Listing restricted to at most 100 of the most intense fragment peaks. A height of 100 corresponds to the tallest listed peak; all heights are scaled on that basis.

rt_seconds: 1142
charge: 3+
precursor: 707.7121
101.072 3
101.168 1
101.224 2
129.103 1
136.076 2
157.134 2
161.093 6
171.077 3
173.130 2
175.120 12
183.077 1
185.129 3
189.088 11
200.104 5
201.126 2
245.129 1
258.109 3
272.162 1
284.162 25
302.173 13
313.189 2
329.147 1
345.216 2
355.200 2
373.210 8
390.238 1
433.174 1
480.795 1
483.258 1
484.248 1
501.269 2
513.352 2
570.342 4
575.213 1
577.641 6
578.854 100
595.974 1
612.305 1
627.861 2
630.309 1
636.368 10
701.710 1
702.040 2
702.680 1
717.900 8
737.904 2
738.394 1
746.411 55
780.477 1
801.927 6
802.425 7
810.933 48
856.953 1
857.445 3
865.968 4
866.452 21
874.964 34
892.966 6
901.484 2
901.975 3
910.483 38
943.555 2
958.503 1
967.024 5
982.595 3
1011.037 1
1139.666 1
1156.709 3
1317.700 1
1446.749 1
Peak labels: 175.120 = y1; 513.352 = y4; 480.795 = y8 2+; 1156.709 = y10; 578.854 = y10 2+; 636.368 = y11 2+; 717.900 = y12 2+; 746.411 = y13 2+; 810.933 = y14 2+; 874.964 = y15 2+; 910.483 = y16 2+; 967.024 = y17 2+; 189.088 = b2; 302.173 = b3; 373.210 = b4; 501.269 = b5; 630.309 = b6; 943.555 = y8-NH3; 1139.666 = y10-NH3; 570.342 = y10-NH3 2+; 627.861 = y11-NH3 2+; 737.904 = y13-NH3 2+; 801.927 = y14-H2O 2+; 802.425 = y14-NH3 2+; 866.452 = y15-NH3 2+; 901.484 = y16-H2O 2+; 901.975 = y16-NH3 2+; 958.503 = y17-NH3 2+; 171.077 = b2-H2O; 284.162 = b3-H2O; 355.200 = b4-H2O; 483.258 = b5-H2O; 612.305 = b6-H2O; 161.093 = a2; 345.216 = a4; 701.710 = prec-H2O 3+; 702.040 = prec-NH3 3+; 157.134 = internal-LA-CO; 173.130 = internal-SL-CO; 185.129 = internal-LA; 200.104 = internal-AQ; 201.126 = internal-SL; 258.109 = internal-QE; 272.162 = internal-SLA; 313.189 = internal-LAQ; 329.147 = internal-AQE; 433.174 = internal-GYDP; 101.072 = Q immonium; 136.076 = Y immonium
Ranked matches:
1) TSLAQEGYDPVYGARPLKR (99%)
Molecular formula: C94H149N27O29
Error: +6.1 ppm
Share of listed intensity explained: 92%
Protein: Chaperone protein ClpB (clpB, A0A8S0WGE1)
Organism: Acididesulfobacillus acetoxydans
Observed mass: 2120.114 Da
Order not shown by the fragments: T1-S2, P10-V11, Y12-R15, P16-K18

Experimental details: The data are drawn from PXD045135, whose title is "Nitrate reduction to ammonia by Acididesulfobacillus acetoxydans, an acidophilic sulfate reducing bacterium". The sample comes from Acididesulfobacillus acetoxydans. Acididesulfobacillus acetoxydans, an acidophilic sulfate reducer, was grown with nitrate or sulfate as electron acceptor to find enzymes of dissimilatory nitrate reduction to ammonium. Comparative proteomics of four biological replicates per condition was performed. Sample details: strain: DSM 29876; material: cells; medium: anoxic basal medium with glycerol and yeast extract; time: mid-exponential phase; treatment: sulfate as electron acceptor (20 mM sulfate). Protein digestion was performed with trypsin. Note that the data were acquired on Orbitrap Exploris 480 with HCD fragmentation.